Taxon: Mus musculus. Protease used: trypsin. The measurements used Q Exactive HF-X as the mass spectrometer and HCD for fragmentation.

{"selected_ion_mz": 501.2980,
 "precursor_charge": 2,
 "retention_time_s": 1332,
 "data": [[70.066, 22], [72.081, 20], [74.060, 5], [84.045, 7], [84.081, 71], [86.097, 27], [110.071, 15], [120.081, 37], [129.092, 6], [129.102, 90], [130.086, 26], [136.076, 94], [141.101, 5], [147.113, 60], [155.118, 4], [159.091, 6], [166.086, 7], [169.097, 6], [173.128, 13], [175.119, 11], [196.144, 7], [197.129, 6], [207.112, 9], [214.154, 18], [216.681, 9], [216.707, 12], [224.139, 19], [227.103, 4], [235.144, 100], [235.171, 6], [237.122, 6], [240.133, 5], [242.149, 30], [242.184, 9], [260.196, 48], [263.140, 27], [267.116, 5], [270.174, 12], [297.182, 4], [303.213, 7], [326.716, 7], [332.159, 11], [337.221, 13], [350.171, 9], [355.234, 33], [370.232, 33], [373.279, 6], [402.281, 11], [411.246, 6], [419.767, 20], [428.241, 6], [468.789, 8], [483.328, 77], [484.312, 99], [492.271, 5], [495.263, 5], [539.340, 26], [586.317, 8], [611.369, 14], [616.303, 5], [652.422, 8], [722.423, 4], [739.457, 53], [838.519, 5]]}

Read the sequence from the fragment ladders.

With m/z 501.2980 and charge 2+, the precursor has a neutral mass of 1000.581 Da.

y ladder as read from the C-terminus, with water plus a proton (19.018) as the base:
y1 147.113: +128.095 = K
y2 303.213: +156.100 = R
y3 402.281: +99.068 = V
y4 539.340: +137.059 = H
y5 652.422: +113.082 = L/I
y6 739.457: +87.035 = S
y7 838.519: +99.062 = V
Going from the last y ion to the whole peptide (MH+): 163.07 = Y

b series | from N-terminus | start H+ (1.007):
b2 263.140: +262.133 = a gap that fits V + Y (order open)
b3 350.171: +87.031 = S

Result: YVSLHVRK, 1000.582 Da (calculated). The steps do not tell L from I, so the letters chosen there are not shown by the ladders.

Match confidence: confident
Fragment ions: V immonium 72.081, K-NH3 immonium 84.081, L/I immonium 86.097, H immonium 110.071, y1-H2O 129.102, y1-NH3 130.086, Y immonium 136.076, y1 147.113, a2 235.144, b2 263.140, y4^2 270.174, y2 303.213, y5^2 326.716, b3-H2O 332.159, b3 350.171, y6^2 370.232, y3 402.281, y7^2 419.767, b7^2 428.241, y4 539.340, y5 652.422, y6-NH3 722.423, y6 739.457, y7 838.519